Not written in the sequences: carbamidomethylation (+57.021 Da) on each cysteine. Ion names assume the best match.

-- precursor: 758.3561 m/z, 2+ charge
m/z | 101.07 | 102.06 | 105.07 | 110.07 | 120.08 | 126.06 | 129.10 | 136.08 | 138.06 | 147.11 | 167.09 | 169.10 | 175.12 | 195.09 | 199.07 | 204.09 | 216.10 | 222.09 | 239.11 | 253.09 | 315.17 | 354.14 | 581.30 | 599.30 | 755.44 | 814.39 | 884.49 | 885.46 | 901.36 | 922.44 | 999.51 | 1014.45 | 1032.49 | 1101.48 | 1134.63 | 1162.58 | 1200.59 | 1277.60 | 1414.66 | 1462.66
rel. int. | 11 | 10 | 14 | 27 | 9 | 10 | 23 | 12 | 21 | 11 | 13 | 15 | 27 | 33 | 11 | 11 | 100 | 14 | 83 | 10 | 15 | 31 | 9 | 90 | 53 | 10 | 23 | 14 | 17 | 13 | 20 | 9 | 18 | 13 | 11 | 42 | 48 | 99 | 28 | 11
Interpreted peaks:
101.07	imm Q
102.06	imm E
110.07	imm H
136.08	imm Y
175.12	y1
239.11	b2
253.09	HD internal
354.14	b3
755.44	y6
884.49	y7
999.51	y8
1162.58	y9
1277.60	y10
1414.66	y11
Proposed peptide: THDYDEPQELIR (0.99)
Calculated monoisotopic mass: 1514.7001 Da
Share of listed intensity explained: 46%
Backbone bonds with an ion: 7 of 11
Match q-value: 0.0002
Protein match: Trichohyalin-plectin-homology domain-containing protein (Tb11.01.2800, Q383H7)
Protein positions: 287-298
Neutral mass: 1514.698 Da

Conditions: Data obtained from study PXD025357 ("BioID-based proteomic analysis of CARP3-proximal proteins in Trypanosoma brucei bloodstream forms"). Taxonomy: Trypanosoma brucei. Conditions of this sample: material: cells; time: bloodstream form. The digest was prepared with trypsin. The instrument was Q Exactive. Where isotope peaks gave a fragment's charge, it was converted to its singly charged m/z.